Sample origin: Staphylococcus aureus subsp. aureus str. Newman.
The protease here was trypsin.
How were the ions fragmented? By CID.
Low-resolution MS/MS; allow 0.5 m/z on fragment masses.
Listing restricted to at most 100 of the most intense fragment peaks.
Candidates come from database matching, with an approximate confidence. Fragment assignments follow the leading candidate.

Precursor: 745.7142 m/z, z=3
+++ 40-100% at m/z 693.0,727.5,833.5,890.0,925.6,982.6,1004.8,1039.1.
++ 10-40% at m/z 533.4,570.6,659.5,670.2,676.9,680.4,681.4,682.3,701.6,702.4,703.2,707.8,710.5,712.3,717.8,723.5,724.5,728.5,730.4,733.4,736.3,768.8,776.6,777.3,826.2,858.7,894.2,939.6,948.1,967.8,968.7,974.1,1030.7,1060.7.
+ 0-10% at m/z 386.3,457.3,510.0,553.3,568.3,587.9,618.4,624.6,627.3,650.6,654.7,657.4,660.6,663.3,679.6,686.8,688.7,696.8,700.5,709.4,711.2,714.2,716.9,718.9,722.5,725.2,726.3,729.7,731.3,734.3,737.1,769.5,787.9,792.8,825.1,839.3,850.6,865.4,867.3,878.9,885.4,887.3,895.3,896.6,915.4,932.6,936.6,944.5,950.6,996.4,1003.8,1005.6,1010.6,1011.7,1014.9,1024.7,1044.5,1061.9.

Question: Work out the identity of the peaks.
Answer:
* 676.9 = y_12++
* 833.5 = y_15++
* 890.0 = y_16++
* 925.6 = y_17++
* 1039.1 = y_19++
* 386.3 = b_4
* 457.3 = b_5

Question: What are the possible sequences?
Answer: SALNALELAVLSADNDKDGYR
Posterior probability: 0.99

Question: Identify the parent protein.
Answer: Replication-associated recombination protein A (NWMN_1529, A0A0H3KD45), residues 196 to 216.